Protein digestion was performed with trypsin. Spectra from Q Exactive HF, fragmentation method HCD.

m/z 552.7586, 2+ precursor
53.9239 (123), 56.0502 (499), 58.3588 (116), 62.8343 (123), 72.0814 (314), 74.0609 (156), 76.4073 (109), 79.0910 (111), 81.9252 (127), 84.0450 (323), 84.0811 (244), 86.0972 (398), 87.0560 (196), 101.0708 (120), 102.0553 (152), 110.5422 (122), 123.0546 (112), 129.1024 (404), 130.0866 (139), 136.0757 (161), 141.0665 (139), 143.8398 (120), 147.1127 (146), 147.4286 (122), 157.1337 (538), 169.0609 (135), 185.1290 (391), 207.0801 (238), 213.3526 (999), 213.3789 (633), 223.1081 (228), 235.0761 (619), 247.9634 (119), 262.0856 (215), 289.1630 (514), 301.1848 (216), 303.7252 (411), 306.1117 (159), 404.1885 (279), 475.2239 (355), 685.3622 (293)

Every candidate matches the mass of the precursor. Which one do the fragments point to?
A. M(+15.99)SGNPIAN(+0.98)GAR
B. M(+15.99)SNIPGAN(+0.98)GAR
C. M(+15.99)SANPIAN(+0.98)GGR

(C)

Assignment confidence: 99%
Explained peaks: 86.0972 immonium L/I, 87.0560 immonium N, 207.0801 a2, 235.0761 b2, 289.1630 y3, 306.1117 b3, 404.1885 y4, 475.2239 y5, 685.3622 y7